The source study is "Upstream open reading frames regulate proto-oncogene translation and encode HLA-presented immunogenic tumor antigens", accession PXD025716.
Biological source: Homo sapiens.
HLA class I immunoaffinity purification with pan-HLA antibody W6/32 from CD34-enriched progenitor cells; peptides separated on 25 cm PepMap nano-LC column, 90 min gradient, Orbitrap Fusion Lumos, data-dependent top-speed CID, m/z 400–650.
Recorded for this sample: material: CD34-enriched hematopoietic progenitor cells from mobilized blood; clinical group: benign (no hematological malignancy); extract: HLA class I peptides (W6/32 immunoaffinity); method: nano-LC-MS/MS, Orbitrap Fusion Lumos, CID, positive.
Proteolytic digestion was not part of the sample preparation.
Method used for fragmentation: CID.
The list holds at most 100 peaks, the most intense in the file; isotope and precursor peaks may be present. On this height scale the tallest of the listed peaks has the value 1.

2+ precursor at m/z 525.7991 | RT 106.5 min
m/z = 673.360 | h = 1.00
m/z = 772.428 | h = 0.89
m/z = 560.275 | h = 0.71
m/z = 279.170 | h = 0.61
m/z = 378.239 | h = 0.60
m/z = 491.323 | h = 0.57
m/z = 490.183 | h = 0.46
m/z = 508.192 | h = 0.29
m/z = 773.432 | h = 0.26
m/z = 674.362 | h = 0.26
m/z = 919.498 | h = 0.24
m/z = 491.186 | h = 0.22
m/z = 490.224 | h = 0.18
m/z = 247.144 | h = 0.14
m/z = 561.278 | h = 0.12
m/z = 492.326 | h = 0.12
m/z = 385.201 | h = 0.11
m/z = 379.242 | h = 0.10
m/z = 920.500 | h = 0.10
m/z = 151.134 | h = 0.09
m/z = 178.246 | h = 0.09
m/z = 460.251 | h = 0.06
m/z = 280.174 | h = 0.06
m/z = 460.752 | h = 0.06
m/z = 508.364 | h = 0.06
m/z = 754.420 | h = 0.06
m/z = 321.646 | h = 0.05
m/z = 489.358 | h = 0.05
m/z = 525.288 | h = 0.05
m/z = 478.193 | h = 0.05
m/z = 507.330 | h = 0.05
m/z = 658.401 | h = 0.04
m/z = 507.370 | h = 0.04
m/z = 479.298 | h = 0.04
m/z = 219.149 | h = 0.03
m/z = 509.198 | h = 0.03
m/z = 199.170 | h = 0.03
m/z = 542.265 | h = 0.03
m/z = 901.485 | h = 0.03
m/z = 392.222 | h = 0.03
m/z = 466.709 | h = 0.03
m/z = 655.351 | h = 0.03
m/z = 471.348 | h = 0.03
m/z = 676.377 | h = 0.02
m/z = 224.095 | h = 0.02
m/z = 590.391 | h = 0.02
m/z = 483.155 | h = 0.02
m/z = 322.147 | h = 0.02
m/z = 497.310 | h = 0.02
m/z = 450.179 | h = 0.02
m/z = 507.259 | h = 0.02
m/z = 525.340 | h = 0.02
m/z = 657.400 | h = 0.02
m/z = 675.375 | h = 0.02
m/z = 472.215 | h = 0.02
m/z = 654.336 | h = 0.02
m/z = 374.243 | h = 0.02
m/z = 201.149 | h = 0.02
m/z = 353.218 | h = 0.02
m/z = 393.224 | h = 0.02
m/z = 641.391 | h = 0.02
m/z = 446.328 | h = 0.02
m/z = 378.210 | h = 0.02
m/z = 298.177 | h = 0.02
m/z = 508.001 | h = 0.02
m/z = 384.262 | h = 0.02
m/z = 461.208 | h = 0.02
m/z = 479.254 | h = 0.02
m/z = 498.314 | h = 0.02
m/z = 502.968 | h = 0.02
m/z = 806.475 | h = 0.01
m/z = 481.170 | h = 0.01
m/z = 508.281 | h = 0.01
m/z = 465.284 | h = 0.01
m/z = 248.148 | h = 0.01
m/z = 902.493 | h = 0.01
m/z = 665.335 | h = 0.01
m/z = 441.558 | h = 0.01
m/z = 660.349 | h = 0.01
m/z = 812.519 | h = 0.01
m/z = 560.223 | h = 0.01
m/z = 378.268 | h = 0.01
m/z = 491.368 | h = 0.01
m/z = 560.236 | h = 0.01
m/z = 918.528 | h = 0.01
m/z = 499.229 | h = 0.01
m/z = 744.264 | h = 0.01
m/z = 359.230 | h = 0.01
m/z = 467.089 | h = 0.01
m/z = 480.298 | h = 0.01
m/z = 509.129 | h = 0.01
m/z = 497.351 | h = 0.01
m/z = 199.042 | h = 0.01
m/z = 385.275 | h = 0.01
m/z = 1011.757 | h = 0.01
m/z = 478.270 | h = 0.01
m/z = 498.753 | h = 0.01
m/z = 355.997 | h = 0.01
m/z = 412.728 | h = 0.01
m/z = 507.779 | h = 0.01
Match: LMTDVLVFL
Match probability: 0.99
Formula: C50H83N9O13S
Share of listed intensity explained: 67%
Bond coverage: 5 of 8
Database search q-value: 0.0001
Organism: Homo sapiens
Assignments: y2 +FL (279.170), y3 +V (378.239), y4 +L (491.323), y5 +V (590.391), b4 (461.208), b5 +V (560.275), b6 +L (673.360), b7 +V (772.428), b8 +F (919.498), b5-H2O (542.265), b6-H2O (655.351), b7-H2O (754.420), b8-H2O (901.485), VF-CO internal (219.149), VF internal (247.144), VF internal iso1 (248.148), y2 iso1 (280.174), y3 iso1 (379.242), y4 iso1 (492.326), b5 iso1 (561.278), b6 iso1 (674.362), b7 iso1 (773.432), b8-H2O iso1 (902.493), b8 iso1 (920.500)